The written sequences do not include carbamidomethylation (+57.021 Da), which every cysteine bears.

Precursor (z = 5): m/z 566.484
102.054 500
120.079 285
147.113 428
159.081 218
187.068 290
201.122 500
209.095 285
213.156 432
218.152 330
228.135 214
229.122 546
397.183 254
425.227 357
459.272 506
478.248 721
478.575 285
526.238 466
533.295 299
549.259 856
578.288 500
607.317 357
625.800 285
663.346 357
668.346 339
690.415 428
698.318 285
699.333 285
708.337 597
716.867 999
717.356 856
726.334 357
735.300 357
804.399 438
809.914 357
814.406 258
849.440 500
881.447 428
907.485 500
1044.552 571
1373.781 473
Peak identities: 147.113 y1 | 218.152 y2 | 533.295 y5 | 907.485 y8 | 1044.552 y9 | 668.346 y11(2+) | 716.867 y12(2+) | 478.248 y12(3+) | 397.183 b4 | 726.334 b7 | 549.259 b10(2+) | 201.122 y2-NH3 | 578.288 y10-NH3(2+) | 708.337 b7-H2O | 625.800 b12-NH3(2+) | 228.135 internal NI | 102.054 imm(E) | 120.079 imm(F)
Proposed peptide: TSHAESLKDQLGEPYQHFNISDLAK (0.90)
PTMs: none; Chemical formula: C124H190N34O42; Matched intensity: 49%; Bond coverage: 10 of 24; Neutral mass: 2827.384 Da

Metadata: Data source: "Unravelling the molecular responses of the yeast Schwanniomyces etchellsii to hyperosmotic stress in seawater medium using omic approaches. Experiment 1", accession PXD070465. Sample conditions: organism: Schwanniomyces etchellsii; strain: CECT 11406; material: yeast cells. Proteins were digested with trypsin. Instrument used: TripleTOF 6600+.